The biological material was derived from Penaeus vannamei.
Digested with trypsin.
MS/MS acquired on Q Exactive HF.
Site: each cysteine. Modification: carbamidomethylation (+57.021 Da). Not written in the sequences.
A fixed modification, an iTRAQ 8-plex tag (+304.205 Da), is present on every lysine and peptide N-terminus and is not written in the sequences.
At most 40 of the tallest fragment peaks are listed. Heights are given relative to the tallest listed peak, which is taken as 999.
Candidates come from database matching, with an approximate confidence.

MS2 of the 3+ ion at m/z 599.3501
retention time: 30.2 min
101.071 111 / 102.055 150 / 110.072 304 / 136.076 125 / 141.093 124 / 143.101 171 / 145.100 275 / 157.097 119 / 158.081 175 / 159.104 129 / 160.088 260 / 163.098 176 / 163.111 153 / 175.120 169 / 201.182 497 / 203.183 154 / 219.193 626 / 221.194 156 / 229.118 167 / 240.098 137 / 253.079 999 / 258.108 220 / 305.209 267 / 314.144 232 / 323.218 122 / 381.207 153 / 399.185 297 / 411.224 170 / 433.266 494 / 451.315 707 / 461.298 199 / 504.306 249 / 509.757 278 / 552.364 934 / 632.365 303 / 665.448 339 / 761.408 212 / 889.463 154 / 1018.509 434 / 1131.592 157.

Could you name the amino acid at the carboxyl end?
Lysine, symbol K.

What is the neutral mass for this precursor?
Using (m/z − 1.00728) × 3, the mass is 1795.028 Da.

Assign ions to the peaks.
451.315 [y1+], 552.364 [y2+], 665.448 [y3+], 433.266 [b1+], 504.306 [b2+], 632.365 [b3+], 761.408 [b4+], 889.463 [b5+], 1018.509 [b6+], 1131.592 [b7+], 101.071 [Q immonium], 102.055 [E immonium], 305.209 [whole tag]

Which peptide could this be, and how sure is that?
QAQEQELITK [99%]